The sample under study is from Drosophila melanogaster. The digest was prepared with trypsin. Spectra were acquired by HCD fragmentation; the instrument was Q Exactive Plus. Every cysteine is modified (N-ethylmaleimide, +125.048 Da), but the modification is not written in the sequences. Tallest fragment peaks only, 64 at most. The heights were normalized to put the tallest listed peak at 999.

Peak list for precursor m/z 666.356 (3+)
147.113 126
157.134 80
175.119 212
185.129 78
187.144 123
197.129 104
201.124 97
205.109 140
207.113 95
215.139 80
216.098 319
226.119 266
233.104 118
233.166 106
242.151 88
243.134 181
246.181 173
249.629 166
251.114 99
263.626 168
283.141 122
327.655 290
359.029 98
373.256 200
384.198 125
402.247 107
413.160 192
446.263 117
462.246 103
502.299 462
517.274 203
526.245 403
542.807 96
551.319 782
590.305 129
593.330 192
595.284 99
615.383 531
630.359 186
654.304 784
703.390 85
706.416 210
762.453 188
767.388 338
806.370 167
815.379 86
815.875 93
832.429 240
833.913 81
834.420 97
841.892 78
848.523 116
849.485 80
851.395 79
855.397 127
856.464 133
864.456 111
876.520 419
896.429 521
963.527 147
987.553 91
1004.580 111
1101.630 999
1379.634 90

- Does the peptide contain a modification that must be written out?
  Yes, the peptide bears oxidation on M3.

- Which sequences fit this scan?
  HGM[Oxidation]ALQLEPQGLLFAEVK
Certainty: 99%
Could also be: none found

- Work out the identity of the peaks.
    147.113 y1
  246.181 y2
  446.263 y4
  593.330 y5
  706.416 y6
  876.520 y8
  1004.580 y9
  1101.630 y10
  551.319 y10^2
  413.160 b4
  526.245 b5
  263.626 b5^2
  654.304 b6
  327.655 b6^2
  767.388 b7
  384.198 b7^2
  896.429 b8
  987.553 y9-NH3
  542.807 y10-NH3^2
  462.246 b5-CH4SO
  590.305 b6-CH4SO
  703.390 b7-CH4SO
  832.429 b8-CH4SO
  157.134 int. AL-CO
  185.129 int. AL
  215.139 int. LE-CO
  226.119 int. PQ
  242.151 int. LQ
  243.134 int. LE
  283.141 int. PQG

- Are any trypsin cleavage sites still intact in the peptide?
  No site was missed.

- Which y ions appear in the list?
  y1, y2, y4, y5, y6, y8, y9 and y10.